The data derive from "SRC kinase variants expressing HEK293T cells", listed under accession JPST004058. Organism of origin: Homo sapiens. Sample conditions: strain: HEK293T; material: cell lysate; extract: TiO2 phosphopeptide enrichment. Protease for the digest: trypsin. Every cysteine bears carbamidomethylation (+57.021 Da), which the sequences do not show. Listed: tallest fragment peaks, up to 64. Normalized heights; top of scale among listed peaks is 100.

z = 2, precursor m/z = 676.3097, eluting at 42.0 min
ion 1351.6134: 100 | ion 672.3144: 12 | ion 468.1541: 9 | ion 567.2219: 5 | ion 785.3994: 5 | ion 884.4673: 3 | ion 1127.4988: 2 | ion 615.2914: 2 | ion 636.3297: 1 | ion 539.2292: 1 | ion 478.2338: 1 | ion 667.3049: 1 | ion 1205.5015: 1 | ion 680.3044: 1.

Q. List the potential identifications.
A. [-17.0265]-QLY[+79.9663]VLGHEAMK, probability 99%

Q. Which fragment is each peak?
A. b3 at 468.15 | y4 at 478.23 | a4 at 539.23 | b4 at 567.22 | y5 at 615.29 | precursor-H2O^2 at 667.30 | y6 at 672.31 | b5 at 680.30 | y7 at 785.40 | y8 at 884.47 | y9 at 1127.50 | b10 at 1205.50 | precursor at 1351.61